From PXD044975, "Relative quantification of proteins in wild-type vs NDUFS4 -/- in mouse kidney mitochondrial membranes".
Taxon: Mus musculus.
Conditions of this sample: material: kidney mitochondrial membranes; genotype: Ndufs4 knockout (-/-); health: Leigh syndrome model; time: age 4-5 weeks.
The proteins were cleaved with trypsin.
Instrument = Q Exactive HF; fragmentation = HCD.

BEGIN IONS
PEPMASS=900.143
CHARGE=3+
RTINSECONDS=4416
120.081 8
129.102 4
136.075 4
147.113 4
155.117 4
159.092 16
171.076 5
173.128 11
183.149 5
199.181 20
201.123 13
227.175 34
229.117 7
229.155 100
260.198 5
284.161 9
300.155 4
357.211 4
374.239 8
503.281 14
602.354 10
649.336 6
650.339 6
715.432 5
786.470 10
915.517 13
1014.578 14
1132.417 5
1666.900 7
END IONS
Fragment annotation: 147.113 (y1 +K), 260.198 (y2 +L), 374.239 (y3 +N), 503.281 (y4 +E), 602.354 (y5 +V), 715.432 (y6 +I), 786.470 (y7 +A), 915.517 (y8 +E), 1014.578 (y9 +V), 1666.900 (y15), 201.123 (b2 +LS), 129.102 (y1-H2O), 357.211 (y3-NH3), 284.161 (b3-H2O), 173.128 (a2), 300.155 (VEA internal)
Peptide candidates:
1. LSTSTDAASVVHSTDLVVEAIVENLK: 0.90
Modified residues: none
Theoretical neutral mass: 2697.4073 Da
Protein match: Hydroxyacyl-coenzyme A dehydrogenase, mitochondrial (Hadh, Q61425)
Location: 100-125
Measured neutral mass: 2697.407 Da
Specificity: one end was not made by the enzyme
Order taken from the database: L1-S2, T3-V11, H12-V17